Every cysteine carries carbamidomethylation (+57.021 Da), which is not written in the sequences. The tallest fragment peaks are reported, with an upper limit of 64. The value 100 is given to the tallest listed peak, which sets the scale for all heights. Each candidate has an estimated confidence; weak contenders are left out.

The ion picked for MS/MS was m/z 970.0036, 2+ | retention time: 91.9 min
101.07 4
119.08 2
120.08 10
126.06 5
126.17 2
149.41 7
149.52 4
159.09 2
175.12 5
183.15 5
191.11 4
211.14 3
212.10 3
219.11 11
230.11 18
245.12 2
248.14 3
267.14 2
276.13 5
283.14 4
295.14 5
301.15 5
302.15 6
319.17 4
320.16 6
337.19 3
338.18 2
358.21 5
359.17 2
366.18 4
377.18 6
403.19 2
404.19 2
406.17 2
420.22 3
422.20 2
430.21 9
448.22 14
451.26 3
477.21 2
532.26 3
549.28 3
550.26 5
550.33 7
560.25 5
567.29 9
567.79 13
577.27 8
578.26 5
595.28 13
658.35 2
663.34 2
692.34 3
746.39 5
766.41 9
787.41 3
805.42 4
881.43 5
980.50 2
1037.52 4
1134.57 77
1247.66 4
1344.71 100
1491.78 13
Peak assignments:
ion	m/z
y2	338.18
y3	451.26
y4	550.33
y6	766.41
y7	881.43
y8	980.50
y9	1037.52
y10	1134.57
y10(2+)	567.79
y11	1247.66
y12	1344.71
y13	1491.78
y13(2+)	746.39
b2	219.11
b3	320.16
b4	448.22
b5	595.28
b6	692.34
b7	805.42
b3-H2O	302.15
b4-H2O	430.21
b5-H2O	577.27
b7-H2O	787.41
a2	191.11
a4	420.22
a5	567.29
int. PI-CO	183.15
int. PI	211.14
int. TQ-H2O	212.10
int. TQ	230.11
int. QF-CO	248.14
int. QF	276.13
int. ATQ-H2O	283.14
int. ATQ	301.15
int. FPI	358.21
int. TQF-H2O	359.17
int. TQF	377.18
immonium Q	101.07
immonium F	120.08
Leading candidate: FATQFPIPGVDTDVLYR (99%)
PTMs: none
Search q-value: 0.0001
Source protein: Serine hydroxymethyltransferase (AXG93_3384s1890, A0A176WFM8)
Species: Marchantia polymorpha
Observed mass: 1937.993 Da
Residues the ladder does not order: F1-A2, T12-D13, Y16-R17

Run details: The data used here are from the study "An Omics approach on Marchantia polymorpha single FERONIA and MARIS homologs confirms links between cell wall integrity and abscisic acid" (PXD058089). Organism: Marchantia polymorpha. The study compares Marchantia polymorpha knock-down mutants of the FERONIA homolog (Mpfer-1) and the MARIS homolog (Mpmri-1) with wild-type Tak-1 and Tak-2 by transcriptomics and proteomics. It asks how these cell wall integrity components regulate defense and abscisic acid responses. The sample: run type: fraction series; material: thallus with rhizoids; pooled conditions: Tak-1, Tak-2, Mpfer-1, Mpmri-1; extract: strong cation exchange fractionation; fraction: SCX fraction 6. Enzyme: trypsin. The instrument was Q Exactive Plus, and the fragmentation method was HCD.